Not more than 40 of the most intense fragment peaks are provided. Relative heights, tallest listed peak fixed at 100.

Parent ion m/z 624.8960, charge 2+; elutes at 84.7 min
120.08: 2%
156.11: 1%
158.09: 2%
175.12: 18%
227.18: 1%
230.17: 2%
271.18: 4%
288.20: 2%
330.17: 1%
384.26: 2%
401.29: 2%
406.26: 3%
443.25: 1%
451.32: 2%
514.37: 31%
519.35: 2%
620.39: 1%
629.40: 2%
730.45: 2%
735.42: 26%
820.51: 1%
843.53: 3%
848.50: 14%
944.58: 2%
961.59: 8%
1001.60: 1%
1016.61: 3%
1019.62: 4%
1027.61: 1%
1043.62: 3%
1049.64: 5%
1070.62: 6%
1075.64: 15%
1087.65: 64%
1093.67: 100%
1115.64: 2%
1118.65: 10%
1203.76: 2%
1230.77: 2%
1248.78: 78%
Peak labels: y1-17 158.09; y1 175.12; y2-17 271.18; y2 288.20; internal-LTD 330.17; y3-17 384.26; y3 401.29; b1 406.26; internal-LTDL 443.25; y4 514.37; b2 519.35; b3 620.39; y5 629.40; y6 730.45; b4 735.42; a5 820.51; y7 843.53; b5 848.50; b6 961.59; precursor 1248.78
First choice: [+304.2071]-TLTDLLLR
Probability correct: 0.99
Chemical formula: C50[13C]7H102N12[15N]2O16
Calculated monoisotopic mass: 1247.7774 Da
Mass error: +0.1 ppm
Intensity explained: 47%
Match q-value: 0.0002
Protein: Wolframin ER transmembrane glycoprotein (Wfs1, E9PT53)
Residues: 431-438
Protein's organism: Rattus norvegicus

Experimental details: The sample was prepared from Rattus norvegicus. Recorded for this sample: material: hippocampus; time: young adult (8 weeks old at start); tmt mix: ethanol gavage and water gavage rats; fraction: 16. Digested with trypsin. The instrument used was Q Exactive HF.